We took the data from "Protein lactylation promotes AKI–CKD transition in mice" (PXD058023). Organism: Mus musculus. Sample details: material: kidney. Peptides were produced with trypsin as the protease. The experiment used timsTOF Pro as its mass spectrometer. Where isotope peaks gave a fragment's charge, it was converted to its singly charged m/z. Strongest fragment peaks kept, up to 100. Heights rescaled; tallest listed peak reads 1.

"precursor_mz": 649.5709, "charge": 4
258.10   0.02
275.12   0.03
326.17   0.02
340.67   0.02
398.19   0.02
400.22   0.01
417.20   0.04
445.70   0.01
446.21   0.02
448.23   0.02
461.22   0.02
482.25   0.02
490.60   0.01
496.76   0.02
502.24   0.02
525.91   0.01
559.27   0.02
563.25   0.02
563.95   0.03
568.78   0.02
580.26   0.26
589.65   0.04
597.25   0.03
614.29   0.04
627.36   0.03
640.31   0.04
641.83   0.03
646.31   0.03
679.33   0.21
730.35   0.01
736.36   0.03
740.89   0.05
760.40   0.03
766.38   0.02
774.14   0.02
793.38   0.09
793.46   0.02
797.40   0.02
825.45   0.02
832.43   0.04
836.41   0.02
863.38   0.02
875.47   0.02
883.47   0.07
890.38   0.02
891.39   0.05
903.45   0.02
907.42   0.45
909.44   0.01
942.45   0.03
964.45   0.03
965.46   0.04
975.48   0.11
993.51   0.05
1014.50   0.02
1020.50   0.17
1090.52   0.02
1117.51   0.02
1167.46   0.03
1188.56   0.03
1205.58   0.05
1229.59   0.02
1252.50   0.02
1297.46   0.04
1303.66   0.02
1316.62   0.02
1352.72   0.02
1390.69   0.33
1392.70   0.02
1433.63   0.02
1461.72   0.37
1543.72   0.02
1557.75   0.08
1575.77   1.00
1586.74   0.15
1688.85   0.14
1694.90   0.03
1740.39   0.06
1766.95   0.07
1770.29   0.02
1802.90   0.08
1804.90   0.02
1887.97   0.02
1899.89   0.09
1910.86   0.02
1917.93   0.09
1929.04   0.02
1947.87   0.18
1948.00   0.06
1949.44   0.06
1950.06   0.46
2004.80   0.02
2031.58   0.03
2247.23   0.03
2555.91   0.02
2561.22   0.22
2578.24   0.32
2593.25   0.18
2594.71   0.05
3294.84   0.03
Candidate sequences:
  HHAAYVNNLNATEEKYHEALAK(+72.02) (doubtful, 15%)
  HHAAYVNNLNATEEK(+72.02)YHEALAK (doubtful, 15%)
  none of these (leaning, 70%)
The doubt is over which residue is modified.
Observed mass: 2594.254 Da
Peak annotations for the first candidate: y7 = 903.45 | y11 = 1390.69 | y12 = 1461.72 | y13 = 1575.77 | y14 = 1688.85 | y15 = 1802.90 | y21²⁺ = 1229.59 | b4 = 417.20 | b5 = 580.26 | b6 = 679.33 | b7 = 793.38 | b8 = 907.42 | b9 = 1020.50 | b11 = 1205.58 | y13-H2O = 1557.75 | y14-NH3²⁺ = 836.41 | y16-NH3 = 1899.89 | b8-NH3 = 890.38 | b8-NH3²⁺ = 445.70 | b9-NH3²⁺ = 502.24 | b10-NH3 = 1117.51 | b11-NH3 = 1188.56 | int(LNAT) = 400.22